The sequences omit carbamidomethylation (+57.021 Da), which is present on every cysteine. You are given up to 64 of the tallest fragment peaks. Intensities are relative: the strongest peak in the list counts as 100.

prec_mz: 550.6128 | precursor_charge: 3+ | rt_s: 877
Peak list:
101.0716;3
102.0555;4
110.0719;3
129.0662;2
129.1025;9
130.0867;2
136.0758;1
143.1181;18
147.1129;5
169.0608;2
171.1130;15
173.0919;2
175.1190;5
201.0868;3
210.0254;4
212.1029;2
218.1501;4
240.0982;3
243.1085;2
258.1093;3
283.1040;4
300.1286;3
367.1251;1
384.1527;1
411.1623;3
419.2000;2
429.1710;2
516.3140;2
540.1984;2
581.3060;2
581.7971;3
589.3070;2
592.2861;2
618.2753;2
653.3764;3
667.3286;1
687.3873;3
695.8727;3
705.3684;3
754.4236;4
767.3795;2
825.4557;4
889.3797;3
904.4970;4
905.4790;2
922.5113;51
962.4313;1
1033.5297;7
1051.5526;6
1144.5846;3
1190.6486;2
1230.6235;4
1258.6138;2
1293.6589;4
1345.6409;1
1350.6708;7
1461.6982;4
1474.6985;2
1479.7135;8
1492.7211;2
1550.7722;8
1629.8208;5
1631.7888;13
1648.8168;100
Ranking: {"VAEGNQEPATHNALAK": "99%"}
Monoisotopic mass: 1648.8169 Da
Precursor mass error: -0.2 ppm
Matched intensity: 53%
Cleavages seen: 12 of 15
Protein match: Clathrin heavy chain (ACA1_167070, L8H0U7)
Protein positions: 865-880
Observed mass: 1648.817 Da
Matched peaks: 101.0716 Imm-Q, 102.0555 Imm-E, 110.0719 Imm-H, 129.1025 y1-H2O, 130.0867 y1-NH3, 143.1181 a2, 147.1129 y1, 171.1130 b2, 173.0919 int AT, 201.0868 int AE, 218.1501 y2, 240.0982 int QE-H2O, 243.1085 int NQ, 258.1093 int QE, 300.1286 int GNQ, 429.1710 int EGNQ, 516.3140 y5, 581.3060 y11-H2O^2, 581.7971 y11-NH3^2, 592.2861 int PATHNA, 653.3764 y6, 667.3286 y13-NH3^2, 754.4236 y7, 767.3795 y15-NH3^2, 825.4557 y8, 904.4970 y9-H2O, 905.4790 y9-NH3, 922.5113 y9, 1033.5297 y10-H2O, 1051.5526 y10, 1293.6589 y12, 1350.6708 y13, 1461.6982 y14-H2O, 1479.7135 y14, 1550.7722 y15

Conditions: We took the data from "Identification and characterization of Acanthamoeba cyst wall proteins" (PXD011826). Biological source: Acanthamoeba castellanii str. Neff. Proteomic identification of cyst wall proteins of Acanthamoeba castellanii from purified mature cyst walls. Biological replicates were digested in solution or in gel with trypsin or chymotrypsin and analysed by LC-MS/MS to identify lectin families. Recorded for this sample: strain: Neff; material: purified mature cyst walls. Digestion was done with trypsin.